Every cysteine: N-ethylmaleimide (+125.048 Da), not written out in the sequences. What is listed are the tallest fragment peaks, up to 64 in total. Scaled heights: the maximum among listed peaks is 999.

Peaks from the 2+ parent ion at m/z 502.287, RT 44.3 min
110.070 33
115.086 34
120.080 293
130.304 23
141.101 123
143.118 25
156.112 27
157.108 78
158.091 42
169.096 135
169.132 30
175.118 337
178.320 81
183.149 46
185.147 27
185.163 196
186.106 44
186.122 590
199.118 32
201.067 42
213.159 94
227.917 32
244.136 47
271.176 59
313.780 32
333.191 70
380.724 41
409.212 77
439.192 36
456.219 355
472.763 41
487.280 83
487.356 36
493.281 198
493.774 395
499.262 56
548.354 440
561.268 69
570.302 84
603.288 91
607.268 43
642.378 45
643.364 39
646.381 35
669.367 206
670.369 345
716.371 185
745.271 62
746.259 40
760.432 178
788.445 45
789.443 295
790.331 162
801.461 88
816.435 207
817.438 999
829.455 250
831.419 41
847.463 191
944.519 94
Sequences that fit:
  RSPDFLLR (confidence 99%)
Calculated monoisotopic mass: 1002.5611 Da | Share of listed intensity explained: 41%
Peaks accounted for:
| m/z | ion |
|---|---|
| 120.080 | imm. F |
| 157.108 | y1-H2O |
| 158.091 | y1-NH3 |
| 175.118 | y1 |
| 244.136 | b2 |
| 271.176 | y2-NH3 |
| 380.724 | y6(2+) |
| 439.192 | b4-NH3 |
| 456.219 | b4 |
| 493.281 | parent-H2O(2+) |
| 493.774 | parent-NH3(2+) |
| 548.354 | y4 |
| 603.288 | b5 |
| 716.371 | b6 |
| 760.432 | y6 |
| 801.461 | a7 |
| 829.455 | b7 |
| 847.463 | y7 |

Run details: The study covers Yarrowia lipolytica and Rhodotorula toruloides. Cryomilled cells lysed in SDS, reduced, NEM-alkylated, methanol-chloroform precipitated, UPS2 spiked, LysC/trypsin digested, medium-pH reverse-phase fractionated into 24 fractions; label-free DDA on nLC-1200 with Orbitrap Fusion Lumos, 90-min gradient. Experimental condition: strain: IFO0880; material: cells; method: label-free data-dependent acquisition, Orbitrap Fusion Lumos. Peptides were produced with trypsin as the protease. These are HCD spectra.